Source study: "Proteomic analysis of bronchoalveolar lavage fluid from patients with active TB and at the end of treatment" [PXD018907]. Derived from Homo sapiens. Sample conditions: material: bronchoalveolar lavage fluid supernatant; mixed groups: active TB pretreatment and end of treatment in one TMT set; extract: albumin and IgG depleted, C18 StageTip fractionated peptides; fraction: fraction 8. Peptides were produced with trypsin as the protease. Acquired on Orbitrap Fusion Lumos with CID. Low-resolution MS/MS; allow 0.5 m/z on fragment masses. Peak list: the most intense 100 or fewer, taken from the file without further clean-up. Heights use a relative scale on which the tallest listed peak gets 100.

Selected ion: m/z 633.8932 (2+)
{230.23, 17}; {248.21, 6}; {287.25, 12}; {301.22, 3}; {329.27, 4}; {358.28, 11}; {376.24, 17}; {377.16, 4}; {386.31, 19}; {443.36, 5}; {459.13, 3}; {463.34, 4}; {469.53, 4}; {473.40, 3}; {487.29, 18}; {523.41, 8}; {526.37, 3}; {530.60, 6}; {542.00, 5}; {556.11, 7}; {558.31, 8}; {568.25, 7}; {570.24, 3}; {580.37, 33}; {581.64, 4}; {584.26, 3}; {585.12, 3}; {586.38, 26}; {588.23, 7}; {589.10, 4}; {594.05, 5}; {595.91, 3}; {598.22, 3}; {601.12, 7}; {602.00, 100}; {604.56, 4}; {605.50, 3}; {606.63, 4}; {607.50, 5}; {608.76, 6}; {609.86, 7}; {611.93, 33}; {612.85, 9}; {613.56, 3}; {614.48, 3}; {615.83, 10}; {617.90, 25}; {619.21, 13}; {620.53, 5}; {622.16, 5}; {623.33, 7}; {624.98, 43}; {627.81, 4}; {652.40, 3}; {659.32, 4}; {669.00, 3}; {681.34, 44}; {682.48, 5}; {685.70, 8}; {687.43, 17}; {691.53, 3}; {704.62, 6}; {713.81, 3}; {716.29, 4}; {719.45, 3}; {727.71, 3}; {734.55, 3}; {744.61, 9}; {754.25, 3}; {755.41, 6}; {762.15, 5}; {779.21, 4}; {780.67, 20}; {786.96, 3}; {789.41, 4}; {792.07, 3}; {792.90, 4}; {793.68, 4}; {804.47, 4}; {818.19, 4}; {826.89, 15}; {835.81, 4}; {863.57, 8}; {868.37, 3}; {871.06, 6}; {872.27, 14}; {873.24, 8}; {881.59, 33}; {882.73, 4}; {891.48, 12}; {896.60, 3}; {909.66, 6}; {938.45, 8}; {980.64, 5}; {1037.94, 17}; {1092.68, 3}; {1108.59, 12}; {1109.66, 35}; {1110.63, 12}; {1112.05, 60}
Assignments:
b1	287.25
a2 or y1-H2O	358.28
y1	376.24
y1 M+1	377.16
b2	386.31
b3	487.29
y2	523.41
y3	580.37
b4	586.38
p-H2O++	624.98
y4	681.34
y4 M+1	682.48
b5	687.43
y6-H2O or a7	863.57
y6	881.59
y6 M+1	882.73
b7	891.48
y7	980.64
Candidates:
- [+229.1629]-GVTVTGFK[+229.1629] 0.99
Molecular formula: C53[13C]8H101N11[15N]2O15; Bond coverage: 7 of 7; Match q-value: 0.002